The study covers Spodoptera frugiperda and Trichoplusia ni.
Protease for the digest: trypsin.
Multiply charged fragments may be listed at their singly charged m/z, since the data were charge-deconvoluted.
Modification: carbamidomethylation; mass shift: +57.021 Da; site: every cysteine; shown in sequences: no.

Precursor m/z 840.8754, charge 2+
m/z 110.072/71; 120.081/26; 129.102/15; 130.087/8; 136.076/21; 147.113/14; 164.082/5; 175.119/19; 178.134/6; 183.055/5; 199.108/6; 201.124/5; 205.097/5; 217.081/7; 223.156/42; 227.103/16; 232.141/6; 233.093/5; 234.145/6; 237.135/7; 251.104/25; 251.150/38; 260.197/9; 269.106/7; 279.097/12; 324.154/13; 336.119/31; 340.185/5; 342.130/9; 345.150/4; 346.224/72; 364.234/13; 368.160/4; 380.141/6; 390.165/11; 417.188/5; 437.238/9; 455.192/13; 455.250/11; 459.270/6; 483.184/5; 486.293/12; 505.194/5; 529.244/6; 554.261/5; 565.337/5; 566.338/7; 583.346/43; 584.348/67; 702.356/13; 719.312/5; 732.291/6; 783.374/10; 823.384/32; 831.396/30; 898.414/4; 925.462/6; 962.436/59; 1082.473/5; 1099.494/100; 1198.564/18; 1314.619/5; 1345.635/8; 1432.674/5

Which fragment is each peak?
175.119 [y1] | 232.141 [y2] | 459.270 [y4] | 702.356 [y6] | 831.396 [y7] | 962.436 [y8] | 1099.494 [y9] | 1198.564 [y10] | 1345.635 [y11] | 279.097 [b2] | 336.119 [b3] | 483.184 [b4] | 719.312 [b6] | 1082.473 [y9-NH3] | 251.104 [a2] | 455.192 [a4] | 205.097 [int(GF)] | 237.135 [int(VH)] | 269.106 [int(HM)] | 368.160 [int(YGF)] | 110.072 [immonium H] | 120.081 [immonium F] | 136.076 [immonium Y]

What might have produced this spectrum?
N[+0.9840]YGFVHMENEQVGR
Est. probability: 99%

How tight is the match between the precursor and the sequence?
That is an error of 0.0 ppm, since the calculated m/z is 840.8754.